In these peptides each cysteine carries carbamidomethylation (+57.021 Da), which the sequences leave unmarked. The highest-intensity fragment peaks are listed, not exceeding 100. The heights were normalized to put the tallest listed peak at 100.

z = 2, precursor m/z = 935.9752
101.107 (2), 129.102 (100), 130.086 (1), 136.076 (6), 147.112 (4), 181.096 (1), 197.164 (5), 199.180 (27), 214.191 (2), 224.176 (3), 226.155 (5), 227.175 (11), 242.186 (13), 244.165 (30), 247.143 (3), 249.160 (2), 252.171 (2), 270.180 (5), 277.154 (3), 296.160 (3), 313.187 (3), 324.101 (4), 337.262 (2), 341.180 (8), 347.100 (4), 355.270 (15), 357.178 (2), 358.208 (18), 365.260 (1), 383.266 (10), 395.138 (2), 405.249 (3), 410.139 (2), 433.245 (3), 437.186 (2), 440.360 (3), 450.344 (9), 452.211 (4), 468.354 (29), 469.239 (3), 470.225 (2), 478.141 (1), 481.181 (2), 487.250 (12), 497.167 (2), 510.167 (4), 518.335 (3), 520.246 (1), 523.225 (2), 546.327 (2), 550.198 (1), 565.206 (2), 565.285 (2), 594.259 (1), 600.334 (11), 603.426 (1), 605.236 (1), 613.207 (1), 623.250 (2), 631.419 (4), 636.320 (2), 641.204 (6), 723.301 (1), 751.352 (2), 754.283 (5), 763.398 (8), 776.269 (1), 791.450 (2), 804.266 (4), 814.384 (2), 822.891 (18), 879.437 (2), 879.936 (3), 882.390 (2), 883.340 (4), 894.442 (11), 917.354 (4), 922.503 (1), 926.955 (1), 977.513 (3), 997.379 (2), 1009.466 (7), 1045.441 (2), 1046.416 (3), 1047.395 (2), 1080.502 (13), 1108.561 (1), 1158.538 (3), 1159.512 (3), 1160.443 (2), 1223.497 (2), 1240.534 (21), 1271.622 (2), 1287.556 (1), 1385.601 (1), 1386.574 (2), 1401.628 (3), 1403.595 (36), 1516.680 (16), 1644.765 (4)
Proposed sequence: IIKIYCADMYLENPK
Assignment confidence: 99%
Cleavages seen: 14 of 14
Neutral mass: 1869.936 Da
Order not fixed by the main ion series: none
Peak assignments:
m/z 129.102: y1-H2O
m/z 1403.595: y11
m/z 244.165: y2
m/z 468.354: b4
m/z 199.180: a2
m/z 1240.534: y10
m/z 822.891: y13++
m/z 358.208: y3
m/z 1516.680: y12
m/z 355.270: b3
m/z 242.186: internal IK
m/z 1080.502: y9
m/z 487.250: y4
m/z 600.334: y5
m/z 227.175: b2
m/z 894.442: y7
m/z 450.344: b4-H2O
m/z 763.398: y6
m/z 341.180: y3-NH3
m/z 1009.466: y8
m/z 136.076: imm(Y)
m/z 226.155: y2-H2O
m/z 147.112: y1
m/z 631.419: b5
m/z 347.100: internal CAD
m/z 324.101: internal YC
m/z 1644.765: y13
m/z 510.167: internal YCAD
m/z 440.360: a4
m/z 518.335: internal IKIY
m/z 977.513: b8
m/z 277.154: internal IY
m/z 879.936: y14++ isotope
m/z 469.239: y4-H2O
m/z 405.249: internal KIY
m/z 249.160: internal IY-CO
m/z 523.225: internal DMYL
m/z 1386.574: y11-NH3
m/z 1271.622: b10
m/z 395.138: internal YCA
m/z 437.186: internal IYC
m/z 470.225: y4-NH3
m/z 410.139: internal DMY
m/z 879.437: y14++
m/z 214.191: internal IK-CO
m/z 791.450: b6
m/z 357.178: internal LEN
m/z 337.262: b3-H2O
m/z 101.107: imm(K)
m/z 1223.497: y10-NH3
m/z 1108.561: b9
m/z 603.426: a5
m/z 478.141: internal CADM
m/z 130.086: y1-NH3

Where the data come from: Sample details: run type: standard. Fragmentation = HCD. Material: synthetic peptides.